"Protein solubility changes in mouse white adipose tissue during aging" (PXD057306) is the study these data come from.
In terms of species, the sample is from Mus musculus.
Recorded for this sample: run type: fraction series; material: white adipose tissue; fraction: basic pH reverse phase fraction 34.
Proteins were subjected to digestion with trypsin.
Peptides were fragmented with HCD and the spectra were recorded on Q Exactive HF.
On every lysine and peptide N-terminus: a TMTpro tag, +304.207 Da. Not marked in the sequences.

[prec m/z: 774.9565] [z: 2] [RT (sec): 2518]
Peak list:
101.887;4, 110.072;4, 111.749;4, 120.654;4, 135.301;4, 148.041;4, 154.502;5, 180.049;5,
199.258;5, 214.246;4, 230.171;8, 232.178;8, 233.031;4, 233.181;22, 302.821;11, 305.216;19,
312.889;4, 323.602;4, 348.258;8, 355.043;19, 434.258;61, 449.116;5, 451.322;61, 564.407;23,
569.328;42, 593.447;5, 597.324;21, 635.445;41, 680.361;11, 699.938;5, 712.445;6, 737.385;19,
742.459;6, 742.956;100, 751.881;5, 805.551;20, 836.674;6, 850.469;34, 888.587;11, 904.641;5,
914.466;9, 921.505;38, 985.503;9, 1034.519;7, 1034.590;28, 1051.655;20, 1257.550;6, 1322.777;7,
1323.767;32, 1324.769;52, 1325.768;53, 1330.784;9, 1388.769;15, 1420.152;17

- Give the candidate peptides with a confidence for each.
  1. EYM[Oxidation]GLAIK (0.99)

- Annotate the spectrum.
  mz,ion
305.216,whole tag
434.258,b1
451.322,y1
564.407,y2
569.328,a2
597.324,b2
635.445,y3
680.361,b3-CH4SO
737.385,b4-CH4SO
742.956,precursor-CH4SO²⁺
805.551,y5
850.469,b5-CH4SO
888.587,y6-CH4SO
914.466,b5
921.505,b6-CH4SO
985.503,b6
1034.590,b7-CH4SO
1051.655,y7-CH4SO

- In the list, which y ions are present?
  y1, y2, y3 and y5.

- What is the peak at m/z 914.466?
  Assignment for m/z 914.466: b5, i.e. the first 5 residues (EYMGL), charge 1+.

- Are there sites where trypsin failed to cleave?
  Zero missed sites.